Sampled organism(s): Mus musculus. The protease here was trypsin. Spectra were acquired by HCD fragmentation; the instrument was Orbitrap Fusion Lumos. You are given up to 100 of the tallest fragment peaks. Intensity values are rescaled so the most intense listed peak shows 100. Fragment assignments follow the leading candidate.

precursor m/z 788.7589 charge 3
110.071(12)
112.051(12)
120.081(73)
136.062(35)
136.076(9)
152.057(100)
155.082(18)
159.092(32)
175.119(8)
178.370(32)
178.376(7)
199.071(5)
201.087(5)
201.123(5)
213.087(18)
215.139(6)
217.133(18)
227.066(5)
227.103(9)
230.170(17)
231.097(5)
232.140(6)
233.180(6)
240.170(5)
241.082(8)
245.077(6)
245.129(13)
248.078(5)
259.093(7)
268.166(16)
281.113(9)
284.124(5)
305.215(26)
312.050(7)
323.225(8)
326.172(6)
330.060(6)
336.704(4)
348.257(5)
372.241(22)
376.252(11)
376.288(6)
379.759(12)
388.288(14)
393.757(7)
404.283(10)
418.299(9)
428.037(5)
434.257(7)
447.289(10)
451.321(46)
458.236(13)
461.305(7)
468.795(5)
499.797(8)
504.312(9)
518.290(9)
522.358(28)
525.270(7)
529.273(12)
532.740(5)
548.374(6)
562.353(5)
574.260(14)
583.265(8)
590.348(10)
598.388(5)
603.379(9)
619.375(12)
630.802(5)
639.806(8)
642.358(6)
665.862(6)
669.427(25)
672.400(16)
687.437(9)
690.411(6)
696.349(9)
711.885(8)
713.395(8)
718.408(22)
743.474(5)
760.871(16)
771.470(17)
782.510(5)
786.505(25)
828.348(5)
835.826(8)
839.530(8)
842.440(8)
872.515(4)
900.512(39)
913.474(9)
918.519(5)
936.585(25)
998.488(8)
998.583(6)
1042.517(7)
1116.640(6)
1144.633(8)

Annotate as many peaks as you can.
y1 451.321; y2 522.358; y3 669.427; y4 782.510; y5 839.530; y6 936.585; y6^2 468.795; b1 376.252; b2 447.289; b3 504.312; b4 603.379; b7 998.488; b5-H3PO4 672.400; b6-H3PO4 771.470; b7-H3PO4 900.512; b9-H3PO4 1144.633; a1 348.257; int. PGL 268.166; int. VEP 326.172; Imm-F 120.081; Imm-W 159.092; intact tag 305.215

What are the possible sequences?
(tmtpro)-AAGVS(ph)VEPFWPGLFAK(tmtpro)
Confidence in the match: 0.99

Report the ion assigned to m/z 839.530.
The annotation at m/z 839.530 is y5, which stands for the last 5 residues (GLFAK), charge 1+.

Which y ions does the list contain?
y1, y2, y3, y4, y5 and y6.